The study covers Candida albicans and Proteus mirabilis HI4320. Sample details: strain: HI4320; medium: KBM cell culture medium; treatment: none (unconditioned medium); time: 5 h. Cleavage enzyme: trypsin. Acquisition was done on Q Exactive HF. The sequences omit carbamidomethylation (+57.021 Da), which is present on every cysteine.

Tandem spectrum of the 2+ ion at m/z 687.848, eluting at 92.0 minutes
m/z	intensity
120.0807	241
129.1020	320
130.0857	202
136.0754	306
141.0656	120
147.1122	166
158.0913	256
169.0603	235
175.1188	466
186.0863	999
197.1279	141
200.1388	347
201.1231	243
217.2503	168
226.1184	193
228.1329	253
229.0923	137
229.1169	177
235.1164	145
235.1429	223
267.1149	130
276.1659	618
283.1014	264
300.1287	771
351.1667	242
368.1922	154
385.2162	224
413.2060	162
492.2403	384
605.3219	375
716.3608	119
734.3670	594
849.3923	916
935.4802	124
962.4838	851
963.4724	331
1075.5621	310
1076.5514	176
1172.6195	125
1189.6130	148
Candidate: ANNLLDEISETR (near certain, 99%)
Mods: none; Molecular formula: C56H95N17O23; Intensity explained: 68%; Bonds covered: 9 of 11; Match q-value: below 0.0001; Source protein: Flagellar motor switch protein FliG (fliG, B4EYL6); Position in protein: 91-102; Species: Proteus mirabilis; Order not fixed by the main ion series: A1-N2, S9-E10
Identified fragments:
* 175.1188 = y1
* 276.1659 = y2
* 492.2403 = y4
* 605.3219 = y5
* 734.3670 = y6
* 849.3923 = y7
* 962.4838 = y8
* 1075.5621 = y9
* 1189.6130 = y10
* 186.0863 = b2
* 300.1287 = b3
* 716.3608 = y6-H2O
* 169.0603 = b2-NH3
* 283.1014 = b3-NH3
* 158.0913 = a2
* 200.1388 = NL-CO internal
* 201.1231 = IS internal
* 228.1329 = NL internal
* 229.0923 = NN internal
* 229.1169 = LD internal